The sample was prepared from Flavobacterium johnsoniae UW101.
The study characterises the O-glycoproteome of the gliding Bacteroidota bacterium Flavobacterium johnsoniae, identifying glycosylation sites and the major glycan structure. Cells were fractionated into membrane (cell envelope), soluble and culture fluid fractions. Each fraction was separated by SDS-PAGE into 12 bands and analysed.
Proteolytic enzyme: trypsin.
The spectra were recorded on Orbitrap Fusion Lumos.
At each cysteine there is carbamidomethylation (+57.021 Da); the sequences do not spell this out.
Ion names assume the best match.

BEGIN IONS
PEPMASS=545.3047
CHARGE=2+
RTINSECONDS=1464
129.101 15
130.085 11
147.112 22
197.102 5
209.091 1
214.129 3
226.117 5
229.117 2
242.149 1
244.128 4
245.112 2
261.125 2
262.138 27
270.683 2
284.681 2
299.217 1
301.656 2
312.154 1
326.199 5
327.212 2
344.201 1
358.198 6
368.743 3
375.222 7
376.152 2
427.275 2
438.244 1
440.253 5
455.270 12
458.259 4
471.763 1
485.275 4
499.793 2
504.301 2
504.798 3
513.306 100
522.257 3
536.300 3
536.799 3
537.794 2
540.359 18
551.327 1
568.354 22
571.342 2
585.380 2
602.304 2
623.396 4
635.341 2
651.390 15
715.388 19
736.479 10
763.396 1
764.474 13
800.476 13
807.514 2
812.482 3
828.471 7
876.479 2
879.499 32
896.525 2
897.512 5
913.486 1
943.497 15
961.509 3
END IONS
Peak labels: y1 = 147.112, y2 = 262.138, y3 = 375.222, y4 = 522.257, y5 = 635.341, y6 = 763.396, y7 = 876.479, b2 = 214.129, b3 = 327.212, b4 = 455.270, b5 = 568.354, b5^2 = 284.681, b6 = 715.388, b6^2 = 358.198, b7 = 828.471, b8 = 943.497, y1-18 = 129.101, y1-17 = 130.085, y2-18 = 244.128, y2-17 = 245.112, y4-64 = 458.259, y5-64 = 571.342, y7-64 = 812.482, b2-17 = 197.102, b4-17 = 438.244, b5-17 = 551.327, b6-64 = 651.390, b7-64 = 764.474, b8-64 = 879.499, a3 = 299.217, a4 = 427.275, a5 = 540.359, a7 = 800.476, precursor-64^2 = 513.306, precursor-18^2 = 536.300, internal-M(ox)ID = 376.152, precursor-18^2 13C = 536.799
Proposed peptide: GRIQIM(ox)IDK
Probability: 99%
Molecular formula: C46H84N14O14S; Calculated mass: 1088.6012 Da; Error: -5.8 ppm; Backbone bonds with an ion: 7 of 8; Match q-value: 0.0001; Taxon: Flavobacterium johnsoniae; Neutral mass: 1088.595 Da; Residues the ladder does not order: G1-R2